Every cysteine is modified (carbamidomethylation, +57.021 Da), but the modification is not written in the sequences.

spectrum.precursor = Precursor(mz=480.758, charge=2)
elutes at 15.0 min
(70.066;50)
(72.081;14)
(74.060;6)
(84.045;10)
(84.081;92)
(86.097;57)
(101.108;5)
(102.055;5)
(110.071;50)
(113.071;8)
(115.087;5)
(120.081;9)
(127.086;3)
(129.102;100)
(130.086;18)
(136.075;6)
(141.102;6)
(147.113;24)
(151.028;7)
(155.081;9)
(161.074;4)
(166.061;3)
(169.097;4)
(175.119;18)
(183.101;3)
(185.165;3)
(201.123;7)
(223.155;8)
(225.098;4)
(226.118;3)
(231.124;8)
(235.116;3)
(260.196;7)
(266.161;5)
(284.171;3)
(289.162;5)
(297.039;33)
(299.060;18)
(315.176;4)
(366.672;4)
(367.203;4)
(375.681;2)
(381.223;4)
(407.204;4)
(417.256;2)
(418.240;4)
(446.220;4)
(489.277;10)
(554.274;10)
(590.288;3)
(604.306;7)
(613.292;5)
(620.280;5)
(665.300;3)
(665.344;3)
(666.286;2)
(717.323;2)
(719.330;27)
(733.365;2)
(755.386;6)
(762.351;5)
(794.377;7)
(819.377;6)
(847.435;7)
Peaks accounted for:
| m/z | ion |
|---|---|
| 175.12 | y1 +R |
| 489.28 | y4 +LNS |
| 604.31 | y5 +D |
| 719.33 | y6 +D |
| 84.08 | K-NH3 immonium |
| 86.10 | L/I immonium |
| 101.11 | K immonium |
Putative peptide: LKDDLNSR (very strong)
Chemical formula: C39H69N13O15
Theoretical neutral mass: 959.5036 Da
Share of listed intensity explained: 28%
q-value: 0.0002
From protein: AP-2 complex subunit alpha (A0A3Q0KHN0)
Protein's organism: Schistosoma mansoni
Order not shown by the fragments: L1-K2, L5-S7

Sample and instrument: The sample analysed here came from Schistosoma mansoni. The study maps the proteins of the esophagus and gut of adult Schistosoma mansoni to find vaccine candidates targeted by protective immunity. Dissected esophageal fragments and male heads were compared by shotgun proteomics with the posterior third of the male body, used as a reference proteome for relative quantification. Experimental condition: material: male head; time: adult, 45 days after mouse infection; sex: male. Digested with trypsin.